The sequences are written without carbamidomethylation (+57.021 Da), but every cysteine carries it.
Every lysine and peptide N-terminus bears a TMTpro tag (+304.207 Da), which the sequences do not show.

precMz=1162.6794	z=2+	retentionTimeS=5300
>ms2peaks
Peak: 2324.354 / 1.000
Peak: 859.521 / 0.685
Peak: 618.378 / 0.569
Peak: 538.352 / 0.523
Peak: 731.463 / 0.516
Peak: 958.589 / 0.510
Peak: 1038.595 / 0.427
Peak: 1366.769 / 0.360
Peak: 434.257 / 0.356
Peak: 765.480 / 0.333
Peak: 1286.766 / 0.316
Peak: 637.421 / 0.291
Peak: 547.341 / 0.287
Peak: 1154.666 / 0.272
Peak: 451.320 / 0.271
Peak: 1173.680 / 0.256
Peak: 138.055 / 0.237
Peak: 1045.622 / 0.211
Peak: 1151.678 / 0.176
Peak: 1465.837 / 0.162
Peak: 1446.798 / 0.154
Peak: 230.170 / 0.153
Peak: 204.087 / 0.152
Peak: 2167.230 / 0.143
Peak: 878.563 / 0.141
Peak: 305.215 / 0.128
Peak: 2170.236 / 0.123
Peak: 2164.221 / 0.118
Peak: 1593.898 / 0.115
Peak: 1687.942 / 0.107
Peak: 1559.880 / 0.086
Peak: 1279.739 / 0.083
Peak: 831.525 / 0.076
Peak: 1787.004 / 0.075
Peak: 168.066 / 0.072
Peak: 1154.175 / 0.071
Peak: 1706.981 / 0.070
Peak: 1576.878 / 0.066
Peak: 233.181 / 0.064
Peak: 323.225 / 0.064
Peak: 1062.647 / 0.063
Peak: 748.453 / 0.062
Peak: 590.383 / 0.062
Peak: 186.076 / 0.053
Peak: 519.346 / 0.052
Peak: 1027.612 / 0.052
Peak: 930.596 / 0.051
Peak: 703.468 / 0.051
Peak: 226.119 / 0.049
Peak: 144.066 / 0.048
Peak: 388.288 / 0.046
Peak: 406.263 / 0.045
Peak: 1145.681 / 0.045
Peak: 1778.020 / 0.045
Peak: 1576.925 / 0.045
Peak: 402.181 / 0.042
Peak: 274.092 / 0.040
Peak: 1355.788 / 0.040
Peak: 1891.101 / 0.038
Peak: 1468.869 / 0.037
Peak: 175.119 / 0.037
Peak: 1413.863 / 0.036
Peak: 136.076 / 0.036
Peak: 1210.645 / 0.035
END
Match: ELALQVSQICIQVSK
How sure: 99%
Modifications: only the fixed ones
Molecular formula: C90[13C]14H180N22[15N]4O30S
Calculated monoisotopic mass: 2323.3430 Da
Precursor mass error: +0.5 ppm
Explained intensity: 82%
Protein: Probable ATP-dependent RNA helicase DDX6 (Ddx6, D3ZD73)
Taxon: Rattus norvegicus
What each peak is: 451.320 [y1] | 538.352 [y2] | 637.421 [y3] | 765.480 [y4] | 878.563 [y5] | 1038.595 [y6] | 1151.678 [y7] | 1279.739 [y8] | 1366.769 [y9] | 1465.837 [y10] | 1593.898 [y11] | 1706.981 [y12] | 1778.020 [y13] | 1891.101 [y14] | 434.257 [b1] | 547.341 [b2] | 618.378 [b3] | 731.463 [b4] | 859.521 [b5] | 958.589 [b6] | 1045.622 [b7] | 1173.680 [b8] | 1286.766 [b9] | 1446.798 [b10] | 1559.880 [b11] | 1687.942 [b12] | 1787.004 [b13] | 748.453 [y4-NH3] | 1576.878 [y11-NH3] | 1027.612 [b7-H2O] | 406.263 [a1] | 519.346 [a2] | 590.383 [a3] | 703.468 [a4] | 831.525 [a5] | 930.596 [a6] | 1145.681 [a8] | 1154.175 [p-NH3++] | 2324.354 [p] | 402.181 [internal-QIC] | 305.215 [intact tag]

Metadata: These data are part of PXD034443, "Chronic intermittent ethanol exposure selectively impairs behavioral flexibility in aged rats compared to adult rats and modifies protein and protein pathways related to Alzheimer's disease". The analysed material came from Rattus norvegicus. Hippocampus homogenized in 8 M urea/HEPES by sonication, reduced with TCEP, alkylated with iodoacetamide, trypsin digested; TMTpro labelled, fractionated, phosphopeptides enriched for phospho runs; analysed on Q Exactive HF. Recorded for this sample: material: hippocampus; time: young adult (8 weeks old at start); tmt mix: ethanol gavage and water gavage rats; fraction: 13. The peptides result from digestion with trypsin. The instrument was Q Exactive HF.